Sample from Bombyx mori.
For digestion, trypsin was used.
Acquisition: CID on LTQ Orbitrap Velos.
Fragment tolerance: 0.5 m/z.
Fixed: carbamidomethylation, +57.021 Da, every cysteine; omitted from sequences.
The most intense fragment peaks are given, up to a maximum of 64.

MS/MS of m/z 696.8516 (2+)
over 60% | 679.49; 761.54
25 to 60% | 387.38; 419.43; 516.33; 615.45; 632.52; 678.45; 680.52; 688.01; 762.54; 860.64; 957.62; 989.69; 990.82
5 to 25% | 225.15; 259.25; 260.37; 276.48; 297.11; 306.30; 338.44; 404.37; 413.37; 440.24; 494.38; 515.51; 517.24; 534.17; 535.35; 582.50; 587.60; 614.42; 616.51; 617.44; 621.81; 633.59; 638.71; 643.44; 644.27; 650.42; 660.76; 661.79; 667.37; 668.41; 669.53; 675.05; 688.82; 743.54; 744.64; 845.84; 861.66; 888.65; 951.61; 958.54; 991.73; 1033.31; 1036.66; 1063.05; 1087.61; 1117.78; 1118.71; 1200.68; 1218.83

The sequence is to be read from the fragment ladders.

The precursor has m/z 696.8516 and charge 2+, which gives a neutral mass of 1391.689 Da.

y series, C-terminal end first, starting from the mass of water plus a proton (19.018):
y2 306.30: +287.28 = maybe M + R, or T + W; order not shown
y3 419.43: +113.13 = L/I
y5 632.52: +213.09 = maybe G + R, or N + V; order not shown
y6 761.54: +129.02 = E
y7 860.64: +99.10 = V
y8 989.69: +129.05 = E
y9 1117.78: +128.09 = K/Q
MH+ - last y ion: 274.92 = maybe C(+57.02) + D, or F + K/Q, or K/Q + M(+15.99); order not shown

b-ion series, N-terminus onward, starting at 1.007 (a proton):
b? 404.37: +403.36 = a gap that this step does not resolve
b? 1087.61: +683.24 = a gap that this step does not resolve
b? 1218.83: +131.22 = M
Final b -> MH+ less water: 155.86 = R

So far the sequence reads (274.92 Da)(K/Q)EVE(213.09 Da)LMR, with masses in place of the unread parts. Mass does not tell L from I, so L stands for either.

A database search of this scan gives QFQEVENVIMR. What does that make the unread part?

The gap of 274.92 is QF, calculated 275.127.
The gap of 213.09 is NV, calculated 213.111.
The whole peptide comes to 1391.687 Da, against 1391.689 measured.

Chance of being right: 99%
Identified fragments: 761.54 = y6 | 688.01 = prec-H2O++ | 419.43 = y3 | 615.45 = b5-NH3 or y5-NH3 | 957.62 = b8-NH3 | 387.38 = b3-NH3 | 989.69 = y8 | 516.33 = b4-NH3 | 632.52 = y5 | 860.64 = y7 | 762.54 = y6 13C | 614.42 = b5-H2O | 306.30 = y2 | 1117.78 = y9 | 1118.71 = y9 13C | 1218.83 = b10 | 1200.68 = b10-H2O | 743.54 = b6-H2O or y6-H2O | 861.66 = y7 13C | 404.37 = b3 | 259.25 = b2-NH3 | 958.54 = b8-NH3 13C | 1087.61 = b9